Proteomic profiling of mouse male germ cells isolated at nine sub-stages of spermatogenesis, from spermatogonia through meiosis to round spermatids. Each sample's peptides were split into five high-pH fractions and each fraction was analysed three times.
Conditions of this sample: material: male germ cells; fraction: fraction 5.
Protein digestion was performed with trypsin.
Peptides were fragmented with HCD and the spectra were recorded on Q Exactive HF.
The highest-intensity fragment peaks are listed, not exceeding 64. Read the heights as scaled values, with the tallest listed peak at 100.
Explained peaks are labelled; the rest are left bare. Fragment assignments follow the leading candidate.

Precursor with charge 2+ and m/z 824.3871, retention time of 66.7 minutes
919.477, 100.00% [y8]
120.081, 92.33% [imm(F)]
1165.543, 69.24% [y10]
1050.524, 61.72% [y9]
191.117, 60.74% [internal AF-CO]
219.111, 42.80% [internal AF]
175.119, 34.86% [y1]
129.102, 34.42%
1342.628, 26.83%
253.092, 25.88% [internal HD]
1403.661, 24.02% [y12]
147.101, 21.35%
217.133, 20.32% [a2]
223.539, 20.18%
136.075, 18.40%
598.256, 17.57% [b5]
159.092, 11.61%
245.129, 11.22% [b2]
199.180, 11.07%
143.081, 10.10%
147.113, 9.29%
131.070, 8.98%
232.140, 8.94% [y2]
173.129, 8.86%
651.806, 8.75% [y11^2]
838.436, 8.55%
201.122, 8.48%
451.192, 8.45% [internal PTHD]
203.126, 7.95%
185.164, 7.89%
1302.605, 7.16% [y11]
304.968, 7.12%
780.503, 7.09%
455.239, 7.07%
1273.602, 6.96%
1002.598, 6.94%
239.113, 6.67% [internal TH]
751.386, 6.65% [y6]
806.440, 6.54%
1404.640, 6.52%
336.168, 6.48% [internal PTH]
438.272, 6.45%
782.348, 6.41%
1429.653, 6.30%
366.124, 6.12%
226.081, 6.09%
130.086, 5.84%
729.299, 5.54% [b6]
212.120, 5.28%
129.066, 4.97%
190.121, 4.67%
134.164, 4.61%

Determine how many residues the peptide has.
Length: 14 residues.

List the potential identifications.
FPTHDMPAFIQMGR
ID confidence: very high
Close rivals: none found

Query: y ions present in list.
y1, y2, y6, y8, y9, y10, y11 and y12.